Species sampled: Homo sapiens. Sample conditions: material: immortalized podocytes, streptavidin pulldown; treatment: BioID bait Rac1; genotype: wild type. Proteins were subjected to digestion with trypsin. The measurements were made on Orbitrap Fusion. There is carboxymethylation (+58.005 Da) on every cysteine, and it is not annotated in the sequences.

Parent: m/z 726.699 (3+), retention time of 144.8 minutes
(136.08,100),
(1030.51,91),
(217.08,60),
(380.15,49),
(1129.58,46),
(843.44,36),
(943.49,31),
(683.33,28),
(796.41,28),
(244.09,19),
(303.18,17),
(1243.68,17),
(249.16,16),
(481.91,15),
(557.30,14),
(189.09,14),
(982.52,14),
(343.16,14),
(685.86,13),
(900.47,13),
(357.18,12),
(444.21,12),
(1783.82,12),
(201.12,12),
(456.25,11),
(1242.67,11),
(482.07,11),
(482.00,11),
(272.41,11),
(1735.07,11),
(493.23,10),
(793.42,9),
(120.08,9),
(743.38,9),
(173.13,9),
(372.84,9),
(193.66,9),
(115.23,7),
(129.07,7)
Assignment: TDYLTVDQLVSFLNEHQR
Match confidence: high
Also possible: nothing close
Mods: none
Intensity explained: 78%
Bonds covered: 12 of 17
Source protein: 1-phosphatidylinositol 4,5-bisphosphate phosphodiesterase beta-4 (PLCB4, Q15147)
Neutral mass: 2177.075 Da
Interpreted peaks: 303.18 is y2, 683.33 is y5, 796.41 is y6, 943.49 is y7, 1030.51 is y8, 1129.58 is y9, 1242.67 is y10, 685.86 is y11^2+, 743.38 is y12^2+, 843.44 is y14^2+, 217.08 is b2, 380.15 is b3, 493.23 is b4, 189.09 is a2, 173.13 is int(TV-28), 201.12 is int(TV), 244.09 is int(DQ), 343.16 is int(VDQ), 357.18 is int(DQL), 444.21 is int(TVDQ), 120.08 is Imm-F, 136.08 is Imm-Y, 1243.68 is y10 iso1